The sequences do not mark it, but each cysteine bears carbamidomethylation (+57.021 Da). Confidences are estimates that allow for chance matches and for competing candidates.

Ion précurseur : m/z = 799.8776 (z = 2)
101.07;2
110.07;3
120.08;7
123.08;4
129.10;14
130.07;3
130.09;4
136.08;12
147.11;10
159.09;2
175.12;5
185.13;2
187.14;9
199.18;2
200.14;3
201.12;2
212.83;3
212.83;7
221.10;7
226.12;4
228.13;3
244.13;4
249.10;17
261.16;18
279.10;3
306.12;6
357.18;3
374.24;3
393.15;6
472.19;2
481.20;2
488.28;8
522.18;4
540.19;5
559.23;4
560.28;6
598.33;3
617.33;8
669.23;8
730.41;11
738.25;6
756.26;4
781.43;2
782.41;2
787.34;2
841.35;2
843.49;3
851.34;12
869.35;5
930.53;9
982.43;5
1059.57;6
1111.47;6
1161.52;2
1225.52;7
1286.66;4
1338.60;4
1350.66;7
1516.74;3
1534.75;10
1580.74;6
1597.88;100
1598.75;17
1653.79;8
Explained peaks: 147.11 -> y1, 261.16 -> y2, 374.24 -> y3, 488.28 -> y4, 617.33 -> y5, 730.41 -> y6, 843.49 -> y7, 930.53 -> y8, 1059.57 -> y9, 1350.66 -> y12, 249.10 -> b2, 306.12 -> b3, 393.15 -> b4, 540.19 -> b5, 669.23 -> b6, 756.26 -> b7, 869.35 -> b8, 982.43 -> b9, 1111.47 -> b10, 1225.52 -> b11, 1338.60 -> b12, 129.10 -> y1-18, 130.09 -> y1-17, 244.13 -> y2-17, 1286.66 -> y12-64, 522.18 -> b5-18, 738.25 -> b7-18, 851.34 -> b8-18, 1161.52 -> b11-64, 221.10 -> a2, 841.35 -> a8, 1598.75 -> precursor, 200.14 -> internal NI-28, 201.12 -> internal SI, 228.13 -> internal NI, 357.18 -> internal LEN, 101.07 -> Q immonium, 110.07 -> H immonium
Candidate sequences:
#1 [Gln->pyro-Glu]-QHGSM[Oxidation]ESILENINK, near certain
Modified residues: cyclisation to pyroglutamate on the N-terminus and oxidation on M5 | Formula: C66H107N19O25S | Theoretical neutral mass: 1597.7406 Da | Intensity explained: 54% | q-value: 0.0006

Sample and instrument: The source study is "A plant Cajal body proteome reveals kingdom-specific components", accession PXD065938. Taxon: Nicotiana benthamiana. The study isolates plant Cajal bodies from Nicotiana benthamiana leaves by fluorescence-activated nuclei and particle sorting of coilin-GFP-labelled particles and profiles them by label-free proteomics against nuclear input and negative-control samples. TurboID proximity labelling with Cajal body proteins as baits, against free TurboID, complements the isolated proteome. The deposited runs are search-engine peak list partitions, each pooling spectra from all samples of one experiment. Recorded for this sample: material: leaf; extract: streptavidin-enriched biotinylated proteins; treatment: biotin labelling; method: Q Exactive HF, top7; pooled peak list. Enzyme used for proteolysis: trypsin. The peak lists were processed by MaxQuant, which moves fragments of known charge to their 1+ m/z.